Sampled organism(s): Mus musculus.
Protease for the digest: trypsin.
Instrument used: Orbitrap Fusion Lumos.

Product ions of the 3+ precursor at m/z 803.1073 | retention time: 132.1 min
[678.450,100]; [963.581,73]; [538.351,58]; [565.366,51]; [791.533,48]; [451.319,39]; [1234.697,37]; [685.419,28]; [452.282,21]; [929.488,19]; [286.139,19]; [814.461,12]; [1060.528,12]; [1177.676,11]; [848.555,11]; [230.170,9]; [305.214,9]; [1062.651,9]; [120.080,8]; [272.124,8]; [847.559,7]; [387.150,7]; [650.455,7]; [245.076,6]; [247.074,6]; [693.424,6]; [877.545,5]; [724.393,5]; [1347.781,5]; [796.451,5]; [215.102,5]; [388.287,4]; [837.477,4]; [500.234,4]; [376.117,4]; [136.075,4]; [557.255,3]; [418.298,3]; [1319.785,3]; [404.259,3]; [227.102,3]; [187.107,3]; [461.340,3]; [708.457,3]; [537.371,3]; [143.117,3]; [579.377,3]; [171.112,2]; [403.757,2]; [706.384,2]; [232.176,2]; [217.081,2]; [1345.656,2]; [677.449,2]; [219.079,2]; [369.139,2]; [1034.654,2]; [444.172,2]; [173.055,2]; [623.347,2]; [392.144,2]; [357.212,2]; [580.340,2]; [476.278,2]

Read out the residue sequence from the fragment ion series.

With a charge of 3+, the precursor at m/z 803.1073 amounts to 2406.300 Da as a neutral molecule.

y ladder, starting at 19.018 for water plus a proton, read from the C-terminus:
y1 451.319: +432.301 = K(+304.21)
y2 538.351: +87.032 = S
y3 685.419: +147.068 = F
y4 814.461: +129.042 = E
y5 929.488: +115.027 = D
y6 1060.528: +131.040 = M
y ion 1345.656: +285.128 = maybe E + R, or V + W; order not shown
Interval from the last y ion to the full peptide (MH+): 1061.65 = an unread stretch

From the N-terminus, the b series, with one proton (1.007) as its origin:
b1 452.282: +451.275 = F with the terminal +304.21
b2 565.366: +113.084 = L/I
b3 678.450: +113.084 = L/I
b4 791.533: +113.083 = L/I
b5 848.555: +57.022 = G
b6 963.581: +115.026 = D
b7 1062.651: +99.070 = V
b8 1177.676: +115.025 = D
b9 1234.697: +57.021 = G
b10 1347.781: +113.084 = L/I

Match = (+304.21)-FLILGDVDGLMDEFSK(+304.21), mass (calc.) = 2406.300 Da. These steps cannot tell L from I.

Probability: 0.99
Annotated peaks: immonium F = 120.080, internal LG-CO = 143.117, internal LG = 171.112, internal GD = 173.055, internal DV-CO = 187.107, internal DV = 215.102, internal DE-CO = 217.081, internal MD-CO = 219.079, internal DE = 245.076, internal MD = 247.074, internal GDV = 272.124, internal LGD = 286.139, tag ion = 305.214, internal MDE = 376.117, internal GDVD = 387.150, internal DEF = 392.144, y_1 = 451.319, b_1 = 452.282, a_2 = 537.371, y_2 = 538.351, b_2 = 565.366, a_3 = 650.455, b_3 = 678.450, y_3 = 685.419, b_4 = 791.533, y_4-H2O = 796.451, y_4 = 814.461, b_5 = 848.555, y_5 = 929.488, b_6 = 963.581, a_7 = 1034.654, y_6 = 1060.528, b_7 = 1062.651, b_8 = 1177.676, b_9 = 1234.697, a_10 = 1319.785, y_9 = 1345.656, b_10 = 1347.781